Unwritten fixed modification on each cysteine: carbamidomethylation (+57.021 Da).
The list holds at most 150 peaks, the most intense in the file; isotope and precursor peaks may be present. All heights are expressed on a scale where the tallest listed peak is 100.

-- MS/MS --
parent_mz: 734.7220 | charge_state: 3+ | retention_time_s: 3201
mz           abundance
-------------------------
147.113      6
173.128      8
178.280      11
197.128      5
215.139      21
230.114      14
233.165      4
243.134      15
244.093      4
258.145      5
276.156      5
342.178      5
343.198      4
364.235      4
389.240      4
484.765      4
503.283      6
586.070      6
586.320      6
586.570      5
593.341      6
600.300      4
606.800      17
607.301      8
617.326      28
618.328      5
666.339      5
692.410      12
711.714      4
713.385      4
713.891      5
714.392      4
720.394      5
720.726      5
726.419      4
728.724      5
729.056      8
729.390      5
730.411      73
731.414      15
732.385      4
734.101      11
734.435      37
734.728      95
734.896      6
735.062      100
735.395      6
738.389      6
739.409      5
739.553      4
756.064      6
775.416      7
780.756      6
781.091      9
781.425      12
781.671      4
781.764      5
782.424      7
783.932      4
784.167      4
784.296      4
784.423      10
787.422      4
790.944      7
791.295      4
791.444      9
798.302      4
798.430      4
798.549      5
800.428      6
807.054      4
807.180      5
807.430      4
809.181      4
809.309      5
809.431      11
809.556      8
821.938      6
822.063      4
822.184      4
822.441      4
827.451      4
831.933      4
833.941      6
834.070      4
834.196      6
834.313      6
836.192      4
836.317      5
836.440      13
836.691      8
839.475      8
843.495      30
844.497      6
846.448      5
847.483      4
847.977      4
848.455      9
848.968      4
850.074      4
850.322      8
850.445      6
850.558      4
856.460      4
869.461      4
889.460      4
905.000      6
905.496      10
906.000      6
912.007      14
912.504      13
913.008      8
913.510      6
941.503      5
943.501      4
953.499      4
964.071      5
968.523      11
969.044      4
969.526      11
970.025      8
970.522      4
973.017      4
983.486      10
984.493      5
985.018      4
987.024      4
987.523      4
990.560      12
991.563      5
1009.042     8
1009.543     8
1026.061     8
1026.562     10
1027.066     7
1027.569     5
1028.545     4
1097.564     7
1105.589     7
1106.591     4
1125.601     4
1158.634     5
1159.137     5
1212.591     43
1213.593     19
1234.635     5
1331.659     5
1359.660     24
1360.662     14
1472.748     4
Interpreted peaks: 730.411 [y6+]; 1212.591 [b10+]; 843.495 [y7+]; 617.326 [y5+]; 1359.660 [b11+]; 215.139 [LE-CO internal]; 1213.593 [b10+ iso1]; 606.800 [b10++]; 731.414 [y6+ iso1]; 243.134 [LE internal]; 1360.662 [b11+ iso1]; 230.114 [b2+]; 692.410 [b6+]; 990.560 [y8+]; 968.523 [b8+]; 969.526 [b8+ iso1]; 839.475 [b7+]; 607.301 [b10++ iso1]; 729.056 [p-H2O+++ iso1]; 1105.589 [y9+]; 1097.564 [b9+]; 593.341 [b5+]; 844.497 [y7+ iso1]; 147.113 [y1+]; 503.283 [y4+]; 850.445 [b14++]; 342.178 [LNN internal]; 728.724 [p-H2O+++]; 729.390 [p-H2O+++ iso2]; 1234.635 [y10+]; 276.156 [y2+]; 1331.659 [a11+]; 618.328 [y5+ iso1]; 991.563 [y8+ iso1]; 258.145 [y2-H2O+]; 987.523 [y16++ iso1]; 1472.748 [b12+]; 343.198 [b3+]; 364.235 [LLH internal]; 970.522 [b8+ iso2]; 484.765 [b8++]; 713.385 [y6-NH3+]; 1106.591 [y9+ iso1]; 600.300 [y5-NH3+]; 389.240 [y3+]; 987.024 [y16++]
Assignment: TQLLHVFEEDFILNNLEK, almost certain
Mods: none
Chemical formula: C101H156N24O31
Calculated monoisotopic mass: 2201.1368 Da
Bonds covered: 15 of 17
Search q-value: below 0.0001
Observed mass: 2201.144 Da
Order taken from the database: T1-Q2, L4-H5

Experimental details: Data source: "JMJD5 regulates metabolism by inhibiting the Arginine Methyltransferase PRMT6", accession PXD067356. The study covers Homo sapiens and Mus musculus. Proteolytic enzyme: trypsin. Instrument = Orbitrap Fusion Lumos; fragmentation = HCD.